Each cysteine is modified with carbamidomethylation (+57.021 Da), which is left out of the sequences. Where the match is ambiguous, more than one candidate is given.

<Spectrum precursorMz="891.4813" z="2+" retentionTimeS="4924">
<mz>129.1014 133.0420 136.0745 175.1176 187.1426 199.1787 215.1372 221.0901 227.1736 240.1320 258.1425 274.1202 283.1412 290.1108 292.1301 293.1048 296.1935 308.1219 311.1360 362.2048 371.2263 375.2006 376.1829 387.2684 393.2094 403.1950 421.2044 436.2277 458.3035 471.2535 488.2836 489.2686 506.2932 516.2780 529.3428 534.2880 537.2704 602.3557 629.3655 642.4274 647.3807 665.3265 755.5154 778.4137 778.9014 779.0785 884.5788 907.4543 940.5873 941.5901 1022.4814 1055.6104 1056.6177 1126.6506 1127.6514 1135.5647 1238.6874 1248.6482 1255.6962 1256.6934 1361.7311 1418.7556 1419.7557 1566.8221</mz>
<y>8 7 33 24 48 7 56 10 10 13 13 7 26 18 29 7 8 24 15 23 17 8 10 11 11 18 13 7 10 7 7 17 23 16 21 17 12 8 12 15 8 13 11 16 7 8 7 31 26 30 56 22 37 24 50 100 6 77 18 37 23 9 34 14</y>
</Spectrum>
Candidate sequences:
1. YGSLLIIDEIQTGFGR 0.45
2. YGSLLILDEIQTGFGR 0.45
The I/L forms fit the peaks equally well.
Labelled peaks under the best match: imm. Y (136.07), y1 (175.12), int LL-CO (199.18), b2 (221.09), int LL (227.17), int GSL-H2O (240.13), int GSL (258.14), b3-H2O (290.11), b3 (308.12), int GSLL (371.23), a4 (393.21), b4-H2O (403.20), b4 (421.20), y4 (436.23), a5 (506.29), b5-H2O (516.28), b5 (534.29), y5 (537.27), b6-H2O (629.37), y6 (665.33), y7 (778.41), y8 (907.45), y9 (1022.48), y10 (1135.56), y11 (1248.65), y12 (1361.73)

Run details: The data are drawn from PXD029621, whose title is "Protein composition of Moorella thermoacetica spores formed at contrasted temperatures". Sample from Moorella thermoacetica ATCC 39073. Recorded for this sample: strain: ATCC 39073; material: spores; treatment: sporulation at 55 °C; medium: meat liver agar; extract: total spore protein extract. The digesting enzyme was trypsin. Instrument: Exactive Plus; fragmentation: HCD.